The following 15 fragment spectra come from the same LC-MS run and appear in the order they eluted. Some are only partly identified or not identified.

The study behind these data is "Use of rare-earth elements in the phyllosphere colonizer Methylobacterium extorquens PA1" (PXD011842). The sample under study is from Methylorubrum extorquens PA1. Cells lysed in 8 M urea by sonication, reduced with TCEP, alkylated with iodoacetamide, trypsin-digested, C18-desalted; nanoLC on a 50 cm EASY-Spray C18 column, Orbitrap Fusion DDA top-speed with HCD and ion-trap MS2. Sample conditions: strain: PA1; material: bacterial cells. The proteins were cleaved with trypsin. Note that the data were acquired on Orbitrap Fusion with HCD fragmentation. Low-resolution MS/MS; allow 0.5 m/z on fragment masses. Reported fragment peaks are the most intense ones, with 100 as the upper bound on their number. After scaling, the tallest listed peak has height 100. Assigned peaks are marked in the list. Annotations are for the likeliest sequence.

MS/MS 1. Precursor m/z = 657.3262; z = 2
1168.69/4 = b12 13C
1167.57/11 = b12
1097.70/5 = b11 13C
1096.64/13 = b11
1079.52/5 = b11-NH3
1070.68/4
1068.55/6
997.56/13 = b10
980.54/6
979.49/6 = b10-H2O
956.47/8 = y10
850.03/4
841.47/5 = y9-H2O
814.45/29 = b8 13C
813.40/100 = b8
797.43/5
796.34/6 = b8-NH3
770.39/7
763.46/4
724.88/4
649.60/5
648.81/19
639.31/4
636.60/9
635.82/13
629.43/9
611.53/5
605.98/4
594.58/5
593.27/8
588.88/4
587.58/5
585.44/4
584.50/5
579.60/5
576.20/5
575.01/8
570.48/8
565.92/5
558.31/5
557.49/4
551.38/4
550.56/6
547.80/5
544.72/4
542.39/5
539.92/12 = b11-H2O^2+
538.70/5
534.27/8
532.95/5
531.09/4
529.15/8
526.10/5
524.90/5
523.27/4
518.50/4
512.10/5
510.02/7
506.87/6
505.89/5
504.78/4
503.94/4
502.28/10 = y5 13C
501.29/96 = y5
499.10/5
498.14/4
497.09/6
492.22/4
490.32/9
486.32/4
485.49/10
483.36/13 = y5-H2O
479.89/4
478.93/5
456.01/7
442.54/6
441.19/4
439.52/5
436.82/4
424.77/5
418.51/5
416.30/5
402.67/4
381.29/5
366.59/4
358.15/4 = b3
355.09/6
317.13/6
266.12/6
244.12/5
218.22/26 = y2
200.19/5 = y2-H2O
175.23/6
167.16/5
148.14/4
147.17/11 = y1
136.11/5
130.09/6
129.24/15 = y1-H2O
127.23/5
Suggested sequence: (+43.01)-SARPEGGDPSVAK [moderate]

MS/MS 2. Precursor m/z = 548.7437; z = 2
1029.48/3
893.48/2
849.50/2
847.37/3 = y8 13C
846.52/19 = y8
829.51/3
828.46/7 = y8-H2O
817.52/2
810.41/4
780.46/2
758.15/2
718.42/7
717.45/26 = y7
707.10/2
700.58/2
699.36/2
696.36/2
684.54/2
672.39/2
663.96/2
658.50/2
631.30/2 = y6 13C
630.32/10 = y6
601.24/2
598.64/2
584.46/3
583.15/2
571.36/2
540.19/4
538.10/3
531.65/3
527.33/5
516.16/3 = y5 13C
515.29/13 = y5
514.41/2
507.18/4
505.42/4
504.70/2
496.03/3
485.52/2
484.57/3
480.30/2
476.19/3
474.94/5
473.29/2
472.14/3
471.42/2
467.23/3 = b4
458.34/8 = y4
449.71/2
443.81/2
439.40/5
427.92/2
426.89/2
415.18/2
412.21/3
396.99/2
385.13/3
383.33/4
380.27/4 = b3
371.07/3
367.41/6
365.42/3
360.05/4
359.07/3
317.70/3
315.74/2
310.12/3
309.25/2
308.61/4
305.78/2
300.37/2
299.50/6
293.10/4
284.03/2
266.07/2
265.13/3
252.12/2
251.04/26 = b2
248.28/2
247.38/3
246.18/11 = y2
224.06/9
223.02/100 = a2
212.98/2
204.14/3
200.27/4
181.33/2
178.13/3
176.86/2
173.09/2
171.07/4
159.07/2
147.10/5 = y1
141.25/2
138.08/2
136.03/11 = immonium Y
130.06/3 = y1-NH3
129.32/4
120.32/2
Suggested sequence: SYESN(+0.98)GPDVK [very strong]
Intensity explained: 52%; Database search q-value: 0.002; Residues whose order the peaks leave open: S1-Y2, P7-D8

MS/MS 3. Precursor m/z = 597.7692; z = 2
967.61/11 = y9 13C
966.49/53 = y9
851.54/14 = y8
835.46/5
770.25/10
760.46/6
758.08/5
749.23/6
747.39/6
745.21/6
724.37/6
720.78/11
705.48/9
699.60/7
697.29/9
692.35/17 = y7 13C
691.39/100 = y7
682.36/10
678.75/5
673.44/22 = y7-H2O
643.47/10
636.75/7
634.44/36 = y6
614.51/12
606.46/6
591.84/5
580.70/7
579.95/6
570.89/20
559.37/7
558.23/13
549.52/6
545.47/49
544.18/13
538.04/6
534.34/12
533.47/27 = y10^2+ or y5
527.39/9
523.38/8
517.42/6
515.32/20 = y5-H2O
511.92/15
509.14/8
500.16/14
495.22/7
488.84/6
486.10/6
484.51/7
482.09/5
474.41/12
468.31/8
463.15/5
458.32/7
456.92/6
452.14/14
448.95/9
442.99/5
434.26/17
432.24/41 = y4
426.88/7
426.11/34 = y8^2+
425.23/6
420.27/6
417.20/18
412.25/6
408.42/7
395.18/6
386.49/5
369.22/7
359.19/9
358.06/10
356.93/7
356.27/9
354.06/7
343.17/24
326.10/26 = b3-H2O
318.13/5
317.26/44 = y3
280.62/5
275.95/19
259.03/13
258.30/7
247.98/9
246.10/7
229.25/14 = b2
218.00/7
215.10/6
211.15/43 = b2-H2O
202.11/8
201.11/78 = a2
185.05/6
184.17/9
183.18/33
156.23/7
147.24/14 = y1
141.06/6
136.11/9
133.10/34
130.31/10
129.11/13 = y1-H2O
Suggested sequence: EVDC(+57.02)GTTN(+0.98)GIK [very strong]
Intensity explained: 44%; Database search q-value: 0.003; Taxon: Methylorubrum extorquens; Residues whose order the peaks leave open: E1-V2, G9-I10

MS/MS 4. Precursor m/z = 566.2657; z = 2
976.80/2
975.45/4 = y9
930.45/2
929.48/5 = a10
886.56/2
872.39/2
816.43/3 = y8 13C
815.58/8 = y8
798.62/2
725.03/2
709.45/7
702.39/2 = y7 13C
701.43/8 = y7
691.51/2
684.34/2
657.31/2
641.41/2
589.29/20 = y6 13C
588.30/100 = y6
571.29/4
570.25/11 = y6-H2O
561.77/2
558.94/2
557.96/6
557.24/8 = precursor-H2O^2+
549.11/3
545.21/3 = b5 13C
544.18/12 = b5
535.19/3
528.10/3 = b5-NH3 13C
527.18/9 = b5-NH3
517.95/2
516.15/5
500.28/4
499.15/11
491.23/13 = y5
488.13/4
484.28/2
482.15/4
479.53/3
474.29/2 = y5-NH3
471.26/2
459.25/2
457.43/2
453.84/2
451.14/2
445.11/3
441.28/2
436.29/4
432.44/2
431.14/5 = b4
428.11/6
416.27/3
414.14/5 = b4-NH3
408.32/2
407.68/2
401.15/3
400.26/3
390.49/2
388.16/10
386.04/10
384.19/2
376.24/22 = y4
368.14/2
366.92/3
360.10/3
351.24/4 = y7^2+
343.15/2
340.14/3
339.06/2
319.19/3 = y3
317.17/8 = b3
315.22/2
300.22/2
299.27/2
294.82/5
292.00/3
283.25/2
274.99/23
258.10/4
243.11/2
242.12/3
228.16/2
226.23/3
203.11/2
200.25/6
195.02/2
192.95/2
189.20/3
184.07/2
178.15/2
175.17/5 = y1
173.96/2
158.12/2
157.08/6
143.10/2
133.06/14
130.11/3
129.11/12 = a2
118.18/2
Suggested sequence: GVC(+57.02)NLPN(+0.98)GSGR [very strong]
Intensity explained: 52%; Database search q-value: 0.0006; Taxon: Methylorubrum extorquens; Residues whose order the peaks leave open: G1-V2, S9-G10

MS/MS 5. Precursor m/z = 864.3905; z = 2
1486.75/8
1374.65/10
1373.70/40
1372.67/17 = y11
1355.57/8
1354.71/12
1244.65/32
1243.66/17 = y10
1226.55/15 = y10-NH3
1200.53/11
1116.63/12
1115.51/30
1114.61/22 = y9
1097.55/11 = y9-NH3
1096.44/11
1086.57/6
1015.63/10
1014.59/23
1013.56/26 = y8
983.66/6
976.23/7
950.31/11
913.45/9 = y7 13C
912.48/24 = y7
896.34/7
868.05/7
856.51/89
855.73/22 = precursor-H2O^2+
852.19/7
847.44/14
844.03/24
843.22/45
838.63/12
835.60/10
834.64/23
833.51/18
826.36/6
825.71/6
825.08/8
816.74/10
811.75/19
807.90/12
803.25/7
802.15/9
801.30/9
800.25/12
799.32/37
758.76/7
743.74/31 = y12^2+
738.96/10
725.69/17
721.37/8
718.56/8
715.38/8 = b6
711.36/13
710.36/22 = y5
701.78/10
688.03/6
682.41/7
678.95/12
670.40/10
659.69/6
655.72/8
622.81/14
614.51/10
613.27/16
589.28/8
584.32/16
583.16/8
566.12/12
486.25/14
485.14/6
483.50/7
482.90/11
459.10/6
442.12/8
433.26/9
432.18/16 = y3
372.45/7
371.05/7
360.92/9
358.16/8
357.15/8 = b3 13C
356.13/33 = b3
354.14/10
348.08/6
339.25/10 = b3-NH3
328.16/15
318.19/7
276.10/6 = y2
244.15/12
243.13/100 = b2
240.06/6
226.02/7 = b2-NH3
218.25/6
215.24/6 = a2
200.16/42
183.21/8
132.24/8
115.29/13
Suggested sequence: (+43.01)-AQIEETTSDYDREK [moderate]

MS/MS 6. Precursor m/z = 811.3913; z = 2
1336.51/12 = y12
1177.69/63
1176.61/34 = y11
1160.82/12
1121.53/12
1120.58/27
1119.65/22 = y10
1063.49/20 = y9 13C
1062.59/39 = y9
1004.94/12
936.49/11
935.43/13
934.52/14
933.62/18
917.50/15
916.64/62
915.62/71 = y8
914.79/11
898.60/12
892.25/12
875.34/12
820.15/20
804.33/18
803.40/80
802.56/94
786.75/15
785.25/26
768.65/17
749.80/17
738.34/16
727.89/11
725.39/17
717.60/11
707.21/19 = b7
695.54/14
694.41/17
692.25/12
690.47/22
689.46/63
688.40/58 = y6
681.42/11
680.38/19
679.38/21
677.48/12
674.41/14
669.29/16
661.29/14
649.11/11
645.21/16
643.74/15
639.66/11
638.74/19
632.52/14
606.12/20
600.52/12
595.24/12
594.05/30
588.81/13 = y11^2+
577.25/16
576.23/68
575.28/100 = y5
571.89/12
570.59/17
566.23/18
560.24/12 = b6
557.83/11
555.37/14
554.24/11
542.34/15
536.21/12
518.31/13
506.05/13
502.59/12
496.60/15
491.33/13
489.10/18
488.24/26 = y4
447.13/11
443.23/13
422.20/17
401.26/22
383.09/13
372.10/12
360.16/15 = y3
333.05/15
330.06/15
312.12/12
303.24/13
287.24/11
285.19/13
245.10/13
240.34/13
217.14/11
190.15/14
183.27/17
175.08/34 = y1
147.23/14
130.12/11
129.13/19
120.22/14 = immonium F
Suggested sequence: LN(+0.98)GC(+57.02)GGFINISQNAR [moderate]

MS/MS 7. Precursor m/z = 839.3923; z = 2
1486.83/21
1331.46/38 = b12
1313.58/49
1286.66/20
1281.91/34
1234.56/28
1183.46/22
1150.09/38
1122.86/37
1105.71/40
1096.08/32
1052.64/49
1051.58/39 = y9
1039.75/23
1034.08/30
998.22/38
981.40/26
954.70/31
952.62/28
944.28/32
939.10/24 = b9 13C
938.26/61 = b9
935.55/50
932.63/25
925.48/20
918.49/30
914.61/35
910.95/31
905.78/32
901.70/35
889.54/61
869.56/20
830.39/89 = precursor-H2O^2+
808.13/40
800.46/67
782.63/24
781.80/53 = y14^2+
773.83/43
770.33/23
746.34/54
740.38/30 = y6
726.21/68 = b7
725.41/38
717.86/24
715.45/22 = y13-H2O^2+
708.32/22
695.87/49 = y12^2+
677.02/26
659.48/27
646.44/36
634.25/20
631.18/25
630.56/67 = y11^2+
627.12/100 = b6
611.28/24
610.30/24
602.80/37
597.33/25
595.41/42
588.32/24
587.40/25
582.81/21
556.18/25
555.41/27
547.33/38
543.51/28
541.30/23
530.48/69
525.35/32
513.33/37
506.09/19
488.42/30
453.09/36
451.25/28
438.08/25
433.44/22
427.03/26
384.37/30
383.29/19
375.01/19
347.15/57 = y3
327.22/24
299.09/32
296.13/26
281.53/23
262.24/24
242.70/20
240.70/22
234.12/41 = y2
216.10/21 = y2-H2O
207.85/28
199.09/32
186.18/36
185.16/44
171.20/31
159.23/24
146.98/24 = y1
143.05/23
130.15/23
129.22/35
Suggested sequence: DN(+0.98)GMHAVIVYDDLSK [strong]
Intensity explained: 23%; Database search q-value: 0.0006; Taxon: Methylorubrum extorquens; Residues whose order the peaks leave open: N2-G3, H5-A6, I8-V9, Y10-D12

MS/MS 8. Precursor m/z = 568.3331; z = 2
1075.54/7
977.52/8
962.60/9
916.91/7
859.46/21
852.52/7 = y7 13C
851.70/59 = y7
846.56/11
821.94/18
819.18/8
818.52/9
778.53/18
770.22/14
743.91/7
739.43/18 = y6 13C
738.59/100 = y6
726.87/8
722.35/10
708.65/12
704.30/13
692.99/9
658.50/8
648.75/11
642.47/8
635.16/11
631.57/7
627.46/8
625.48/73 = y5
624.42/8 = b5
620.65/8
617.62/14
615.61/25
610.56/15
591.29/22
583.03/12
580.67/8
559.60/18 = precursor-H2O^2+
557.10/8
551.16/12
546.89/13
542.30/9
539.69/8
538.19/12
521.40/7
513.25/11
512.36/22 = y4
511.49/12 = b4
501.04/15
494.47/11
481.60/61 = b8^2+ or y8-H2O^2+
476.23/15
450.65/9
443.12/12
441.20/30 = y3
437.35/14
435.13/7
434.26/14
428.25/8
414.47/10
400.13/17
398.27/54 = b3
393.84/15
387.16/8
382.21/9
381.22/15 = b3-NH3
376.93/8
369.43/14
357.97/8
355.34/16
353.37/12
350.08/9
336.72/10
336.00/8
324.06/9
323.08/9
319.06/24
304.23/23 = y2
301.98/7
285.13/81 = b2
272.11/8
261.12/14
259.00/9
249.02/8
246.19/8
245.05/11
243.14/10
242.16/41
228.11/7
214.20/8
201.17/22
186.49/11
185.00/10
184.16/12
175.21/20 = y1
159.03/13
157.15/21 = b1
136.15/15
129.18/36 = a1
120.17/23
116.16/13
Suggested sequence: (+43.01)-LQLILAHER [strong]
Intensity explained: 40%; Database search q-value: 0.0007; Taxon: Methylorubrum extorquens; Residues whose order the peaks leave open: none

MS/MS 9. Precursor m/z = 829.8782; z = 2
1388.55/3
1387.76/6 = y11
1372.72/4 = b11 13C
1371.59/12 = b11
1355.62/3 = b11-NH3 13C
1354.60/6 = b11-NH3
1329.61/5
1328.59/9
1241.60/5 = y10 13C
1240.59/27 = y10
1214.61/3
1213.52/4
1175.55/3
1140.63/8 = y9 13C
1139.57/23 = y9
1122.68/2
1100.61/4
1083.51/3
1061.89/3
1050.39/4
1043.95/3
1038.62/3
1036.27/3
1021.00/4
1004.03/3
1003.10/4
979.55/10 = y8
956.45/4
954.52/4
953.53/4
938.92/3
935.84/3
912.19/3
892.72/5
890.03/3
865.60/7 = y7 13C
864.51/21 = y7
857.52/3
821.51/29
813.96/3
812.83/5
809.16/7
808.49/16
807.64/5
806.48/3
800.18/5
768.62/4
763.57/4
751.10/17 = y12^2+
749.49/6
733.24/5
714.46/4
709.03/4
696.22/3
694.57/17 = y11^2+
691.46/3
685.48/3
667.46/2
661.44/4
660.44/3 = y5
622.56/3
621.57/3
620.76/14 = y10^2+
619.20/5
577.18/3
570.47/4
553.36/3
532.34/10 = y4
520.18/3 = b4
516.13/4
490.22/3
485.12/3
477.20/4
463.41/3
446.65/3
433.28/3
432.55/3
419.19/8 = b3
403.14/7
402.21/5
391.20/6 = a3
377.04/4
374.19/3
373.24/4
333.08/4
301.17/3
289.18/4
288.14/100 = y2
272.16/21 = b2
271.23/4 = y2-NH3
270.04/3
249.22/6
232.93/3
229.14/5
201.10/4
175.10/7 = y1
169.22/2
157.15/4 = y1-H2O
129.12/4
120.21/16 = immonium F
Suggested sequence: (+43.01)-DLFTC(+57.02)DGFKEDIR [strong]
Intensity explained: 53%; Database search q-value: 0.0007; Residues whose order the peaks leave open: G7-F8, E10-D11

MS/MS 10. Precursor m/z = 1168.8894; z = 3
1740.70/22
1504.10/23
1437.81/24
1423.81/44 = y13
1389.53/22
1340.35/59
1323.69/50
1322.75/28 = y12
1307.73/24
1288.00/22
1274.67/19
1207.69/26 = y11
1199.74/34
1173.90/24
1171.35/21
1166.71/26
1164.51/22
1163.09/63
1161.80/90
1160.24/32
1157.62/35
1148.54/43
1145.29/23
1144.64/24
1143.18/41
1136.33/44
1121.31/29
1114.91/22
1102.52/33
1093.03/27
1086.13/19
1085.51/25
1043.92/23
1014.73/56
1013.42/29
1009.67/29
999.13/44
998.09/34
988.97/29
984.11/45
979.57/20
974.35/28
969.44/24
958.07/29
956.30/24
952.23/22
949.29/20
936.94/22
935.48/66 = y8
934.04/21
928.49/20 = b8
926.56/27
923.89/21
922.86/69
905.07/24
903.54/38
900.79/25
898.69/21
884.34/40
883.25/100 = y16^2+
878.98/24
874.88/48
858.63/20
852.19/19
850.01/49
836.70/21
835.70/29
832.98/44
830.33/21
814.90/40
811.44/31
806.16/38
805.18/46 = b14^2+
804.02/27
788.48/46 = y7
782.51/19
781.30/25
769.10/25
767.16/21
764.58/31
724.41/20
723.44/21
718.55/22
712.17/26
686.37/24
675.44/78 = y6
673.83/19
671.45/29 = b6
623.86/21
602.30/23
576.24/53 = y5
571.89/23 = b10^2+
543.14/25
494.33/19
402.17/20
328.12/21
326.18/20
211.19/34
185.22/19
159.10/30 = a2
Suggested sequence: SVKDIKEQDVYMGDMPLMTDNGTFIVNGTER picked at isotope +1 [very strong]
Intensity explained: 19%; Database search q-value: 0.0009; Taxon: Methylorubrum extorquens; Residues whose order the peaks leave open: S1-K6, E7-Q8, D9-V10, Y11-D14, P16-M18, N21-T23, N27-R31

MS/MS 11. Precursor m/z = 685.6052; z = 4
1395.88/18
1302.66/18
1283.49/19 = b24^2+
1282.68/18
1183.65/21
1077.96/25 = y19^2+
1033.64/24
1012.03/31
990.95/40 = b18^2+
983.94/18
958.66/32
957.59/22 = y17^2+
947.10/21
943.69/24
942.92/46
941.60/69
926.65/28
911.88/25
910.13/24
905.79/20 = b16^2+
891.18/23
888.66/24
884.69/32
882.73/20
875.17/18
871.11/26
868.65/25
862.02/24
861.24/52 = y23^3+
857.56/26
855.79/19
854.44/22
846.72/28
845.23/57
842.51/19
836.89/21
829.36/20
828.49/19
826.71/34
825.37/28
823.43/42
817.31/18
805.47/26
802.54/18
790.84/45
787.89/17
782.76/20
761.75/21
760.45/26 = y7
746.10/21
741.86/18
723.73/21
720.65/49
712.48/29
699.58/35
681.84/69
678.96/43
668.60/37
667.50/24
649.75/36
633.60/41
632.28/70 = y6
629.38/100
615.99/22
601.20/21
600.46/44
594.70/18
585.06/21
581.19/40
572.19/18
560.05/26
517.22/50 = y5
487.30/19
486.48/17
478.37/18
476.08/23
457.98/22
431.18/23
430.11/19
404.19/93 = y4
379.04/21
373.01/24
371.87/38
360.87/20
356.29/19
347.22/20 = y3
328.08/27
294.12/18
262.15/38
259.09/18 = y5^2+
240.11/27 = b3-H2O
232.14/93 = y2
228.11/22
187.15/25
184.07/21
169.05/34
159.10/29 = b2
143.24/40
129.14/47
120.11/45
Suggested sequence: ASVLDVLKSEGYIRDYAVQDLGN(+0.98)GR [very strong]
Intensity explained: 20%; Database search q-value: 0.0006; Taxon: Methylorubrum extorquens; Residues whose order the peaks leave open: A1-S2, V3-V6, L7-K8, S9-Y16, A17-V18

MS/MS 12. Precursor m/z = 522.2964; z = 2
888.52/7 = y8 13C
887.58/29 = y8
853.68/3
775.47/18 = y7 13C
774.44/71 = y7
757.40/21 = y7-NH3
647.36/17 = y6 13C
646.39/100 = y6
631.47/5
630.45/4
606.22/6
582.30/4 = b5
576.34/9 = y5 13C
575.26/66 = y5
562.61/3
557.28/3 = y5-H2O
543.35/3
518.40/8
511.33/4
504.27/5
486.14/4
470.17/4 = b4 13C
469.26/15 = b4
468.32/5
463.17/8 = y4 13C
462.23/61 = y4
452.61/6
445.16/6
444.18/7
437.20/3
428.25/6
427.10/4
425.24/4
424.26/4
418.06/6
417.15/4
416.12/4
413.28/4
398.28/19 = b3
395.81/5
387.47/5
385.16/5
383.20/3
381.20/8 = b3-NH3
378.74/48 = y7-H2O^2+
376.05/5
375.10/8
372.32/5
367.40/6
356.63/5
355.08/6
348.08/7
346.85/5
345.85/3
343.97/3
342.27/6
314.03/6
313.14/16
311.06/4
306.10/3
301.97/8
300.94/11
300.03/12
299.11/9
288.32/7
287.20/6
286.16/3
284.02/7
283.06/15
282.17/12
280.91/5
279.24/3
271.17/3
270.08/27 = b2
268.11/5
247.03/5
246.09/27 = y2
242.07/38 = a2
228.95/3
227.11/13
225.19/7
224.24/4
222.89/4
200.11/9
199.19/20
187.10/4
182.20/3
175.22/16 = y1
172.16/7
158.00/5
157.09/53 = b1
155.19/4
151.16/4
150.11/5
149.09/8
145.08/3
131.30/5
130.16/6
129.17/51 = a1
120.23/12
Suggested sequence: (+43.01)-IIQAISEAR [strong]
Intensity explained: 61%; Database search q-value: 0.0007; Taxon: Methylorubrum extorquens; Residues whose order the peaks leave open: S6-E7

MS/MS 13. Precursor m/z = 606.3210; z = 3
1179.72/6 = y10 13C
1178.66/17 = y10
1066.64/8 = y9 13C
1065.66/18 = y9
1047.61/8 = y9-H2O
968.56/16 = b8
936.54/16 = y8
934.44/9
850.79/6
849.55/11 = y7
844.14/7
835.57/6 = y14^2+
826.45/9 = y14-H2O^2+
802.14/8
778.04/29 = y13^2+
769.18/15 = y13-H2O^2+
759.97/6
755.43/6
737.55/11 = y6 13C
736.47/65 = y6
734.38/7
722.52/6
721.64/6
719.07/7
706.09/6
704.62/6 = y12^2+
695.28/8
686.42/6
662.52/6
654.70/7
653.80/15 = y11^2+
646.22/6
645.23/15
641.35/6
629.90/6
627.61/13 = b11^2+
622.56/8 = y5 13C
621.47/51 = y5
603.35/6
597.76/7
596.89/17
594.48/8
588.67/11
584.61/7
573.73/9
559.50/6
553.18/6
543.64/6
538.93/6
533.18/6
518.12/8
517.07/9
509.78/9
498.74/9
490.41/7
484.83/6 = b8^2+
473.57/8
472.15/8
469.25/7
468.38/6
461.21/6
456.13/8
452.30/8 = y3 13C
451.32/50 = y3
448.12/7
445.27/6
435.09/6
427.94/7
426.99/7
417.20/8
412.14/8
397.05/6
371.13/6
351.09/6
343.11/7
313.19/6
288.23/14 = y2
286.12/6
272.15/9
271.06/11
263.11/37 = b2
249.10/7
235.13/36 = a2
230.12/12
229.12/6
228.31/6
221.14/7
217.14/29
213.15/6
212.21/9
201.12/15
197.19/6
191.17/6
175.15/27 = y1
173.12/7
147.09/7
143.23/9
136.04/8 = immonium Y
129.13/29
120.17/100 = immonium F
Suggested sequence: FDFTKLESLN(+0.98)GLYIR [very strong]
Intensity explained: 52%; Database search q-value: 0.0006; Taxon: Methylorubrum extorquens; Residues whose order the peaks leave open: none

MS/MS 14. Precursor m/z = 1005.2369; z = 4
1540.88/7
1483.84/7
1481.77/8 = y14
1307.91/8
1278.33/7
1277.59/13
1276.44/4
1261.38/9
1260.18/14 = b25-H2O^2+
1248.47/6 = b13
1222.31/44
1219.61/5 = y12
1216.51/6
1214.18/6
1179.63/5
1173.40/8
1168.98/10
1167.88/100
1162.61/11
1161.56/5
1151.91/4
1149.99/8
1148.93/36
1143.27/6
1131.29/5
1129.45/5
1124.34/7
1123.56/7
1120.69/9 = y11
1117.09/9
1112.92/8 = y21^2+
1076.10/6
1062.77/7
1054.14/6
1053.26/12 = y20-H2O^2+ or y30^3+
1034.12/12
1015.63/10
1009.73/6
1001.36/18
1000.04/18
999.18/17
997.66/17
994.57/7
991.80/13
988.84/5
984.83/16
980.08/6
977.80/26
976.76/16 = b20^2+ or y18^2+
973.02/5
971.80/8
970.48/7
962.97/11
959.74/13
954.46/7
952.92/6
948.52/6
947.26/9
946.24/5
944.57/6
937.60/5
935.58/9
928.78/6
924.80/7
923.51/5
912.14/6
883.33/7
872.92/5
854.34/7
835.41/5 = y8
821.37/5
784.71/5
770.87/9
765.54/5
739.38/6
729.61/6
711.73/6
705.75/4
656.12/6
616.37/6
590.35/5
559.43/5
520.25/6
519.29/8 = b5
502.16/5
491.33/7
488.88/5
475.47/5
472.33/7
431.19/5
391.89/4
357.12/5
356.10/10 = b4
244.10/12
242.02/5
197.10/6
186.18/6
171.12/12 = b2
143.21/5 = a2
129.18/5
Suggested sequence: VAANYGGNDEAAN(+0.98)AFKAETGIPVFKFDVGDLASC(+57.02)EAGIK [weak]; alternatively VAAN(+0.98)YGGNDEAANAFKAETGIPVFKFDVGDLASC(+57.02)EAGIK [very weak]; alternatively VAANYGGN(+0.98)DEAANAFKAETGIPVFKFDVGDLASC(+57.02)EAGIK [very weak]; alternatively VAANYGGNDEAANAFKAETGIPVFKFDVGDLASC(+57.02)EAGIK picked at isotope +1 [very weak]

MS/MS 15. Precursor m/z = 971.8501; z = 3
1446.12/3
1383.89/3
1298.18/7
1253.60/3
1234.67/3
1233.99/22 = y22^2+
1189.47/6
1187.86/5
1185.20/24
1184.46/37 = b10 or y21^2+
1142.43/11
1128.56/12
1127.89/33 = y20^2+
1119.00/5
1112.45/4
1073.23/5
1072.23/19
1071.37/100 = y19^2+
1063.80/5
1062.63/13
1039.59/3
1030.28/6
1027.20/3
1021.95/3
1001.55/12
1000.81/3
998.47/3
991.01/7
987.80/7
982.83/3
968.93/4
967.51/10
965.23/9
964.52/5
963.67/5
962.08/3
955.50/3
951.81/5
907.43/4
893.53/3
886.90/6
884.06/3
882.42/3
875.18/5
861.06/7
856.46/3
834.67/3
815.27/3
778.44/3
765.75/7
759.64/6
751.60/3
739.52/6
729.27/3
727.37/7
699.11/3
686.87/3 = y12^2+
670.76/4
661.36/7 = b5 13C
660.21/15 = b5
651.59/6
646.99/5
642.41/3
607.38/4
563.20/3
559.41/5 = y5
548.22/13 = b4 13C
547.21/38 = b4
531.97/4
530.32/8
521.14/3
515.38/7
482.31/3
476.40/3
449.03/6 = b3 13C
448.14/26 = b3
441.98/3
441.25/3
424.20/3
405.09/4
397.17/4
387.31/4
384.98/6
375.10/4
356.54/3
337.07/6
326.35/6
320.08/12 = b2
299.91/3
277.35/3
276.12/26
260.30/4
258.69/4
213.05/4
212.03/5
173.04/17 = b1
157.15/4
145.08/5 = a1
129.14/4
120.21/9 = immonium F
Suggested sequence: (+43.01)-EFQVLLPANELEDRLNTELSNIKGK [strong]
Intensity explained: 43%; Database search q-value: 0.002; Taxon: Methylorubrum extorquens; Residues whose order the peaks leave open: P7-D13, R14-S20, N21-K25